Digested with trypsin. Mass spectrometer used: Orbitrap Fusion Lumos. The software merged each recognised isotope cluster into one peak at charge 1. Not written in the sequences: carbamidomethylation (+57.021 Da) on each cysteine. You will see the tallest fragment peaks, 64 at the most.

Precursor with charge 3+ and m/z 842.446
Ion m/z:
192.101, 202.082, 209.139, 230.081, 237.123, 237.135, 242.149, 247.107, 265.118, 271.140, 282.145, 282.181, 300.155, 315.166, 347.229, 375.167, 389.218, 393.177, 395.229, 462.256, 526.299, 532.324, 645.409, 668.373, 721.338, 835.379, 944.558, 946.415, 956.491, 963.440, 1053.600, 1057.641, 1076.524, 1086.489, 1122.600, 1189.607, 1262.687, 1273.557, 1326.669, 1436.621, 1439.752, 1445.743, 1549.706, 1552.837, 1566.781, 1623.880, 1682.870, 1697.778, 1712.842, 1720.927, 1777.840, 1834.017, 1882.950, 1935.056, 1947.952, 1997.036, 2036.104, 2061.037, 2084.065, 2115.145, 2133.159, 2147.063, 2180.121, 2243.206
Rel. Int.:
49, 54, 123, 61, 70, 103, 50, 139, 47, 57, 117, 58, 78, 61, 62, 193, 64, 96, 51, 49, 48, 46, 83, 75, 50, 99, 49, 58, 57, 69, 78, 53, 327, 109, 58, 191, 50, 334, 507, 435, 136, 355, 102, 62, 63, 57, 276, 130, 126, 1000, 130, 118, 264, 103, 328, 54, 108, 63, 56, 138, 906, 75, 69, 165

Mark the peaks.
* 237.123 = a2
* 242.149 = int(LQ)
* 247.107 = b2-H2O
* 265.118 = b2
* 282.145 = int(PTT-H2O)
* 282.181 = int(LPA)
* 300.155 = int(PTT)
* 347.229 = y3
* 375.167 = b3-H2O
* 393.177 = b3
* 462.256 = y4
* 532.324 = int(PALIH)
* 645.409 = int(PALIHI)
* 721.338 = y7
* 835.379 = y8
* 946.415 = y9-NH3
* 963.440 = y9
* 1076.524 = y10
* 1122.600 = y21-NH3^2
* 1189.607 = y11
* 1326.669 = y12
* 1439.752 = y13
* 1552.837 = y14
* 1623.880 = y15
* 1720.927 = y16
* 1834.017 = y17
* 1935.056 = y18
* 2036.104 = y19
* 2115.145 = y20-H2O
* 2133.159 = y20
* 2243.206 = y21-H2O

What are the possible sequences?
* YTQPTTLPALIHILQNGSDDSLK (confidence 0.99)